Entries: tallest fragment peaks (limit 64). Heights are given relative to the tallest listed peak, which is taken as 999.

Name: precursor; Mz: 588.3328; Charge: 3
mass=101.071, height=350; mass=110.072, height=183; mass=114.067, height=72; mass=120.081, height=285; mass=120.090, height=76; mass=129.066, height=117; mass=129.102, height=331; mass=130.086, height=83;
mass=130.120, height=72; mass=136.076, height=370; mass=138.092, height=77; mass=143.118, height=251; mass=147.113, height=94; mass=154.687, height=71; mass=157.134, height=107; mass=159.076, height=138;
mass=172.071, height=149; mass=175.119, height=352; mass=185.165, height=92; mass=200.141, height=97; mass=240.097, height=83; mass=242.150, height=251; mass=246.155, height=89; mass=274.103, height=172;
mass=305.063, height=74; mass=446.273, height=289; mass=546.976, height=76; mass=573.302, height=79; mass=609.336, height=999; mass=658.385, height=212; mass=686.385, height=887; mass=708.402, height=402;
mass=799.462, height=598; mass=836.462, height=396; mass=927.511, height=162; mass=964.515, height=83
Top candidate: LRESSLLQQVYSIAR
Certainty: 0.99
Modified residues: none
Formula: C77H131N23O24
Calculated monoisotopic mass: 1761.9737 Da
Precursor error: +1.6 ppm
Matched intensity: 67%
Observed mass: 1761.977 Da
Assignments: 175.12 [y1 +R], 246.16 [y2 +A], 446.27 [y4 +SI], 609.34 [y5 +Y], 708.40 [y6 +V], 836.46 [y7 +Q], 964.52 [y8 +Q], 573.30 [b5], 686.39 [b6 +L], 799.46 [b7 +L], 927.51 [b8 +Q], 658.39 [a6], 242.15 [internal LQ], 101.07 [Imm-Q], 136.08 [Imm-Y]

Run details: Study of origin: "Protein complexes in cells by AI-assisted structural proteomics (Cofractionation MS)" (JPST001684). Origin (species): Bacillus subtilis subsp. subtilis str. 168. Recorded for this sample: strain: 168. The peptides result from digestion with trypsin. Recorded on Q Exactive.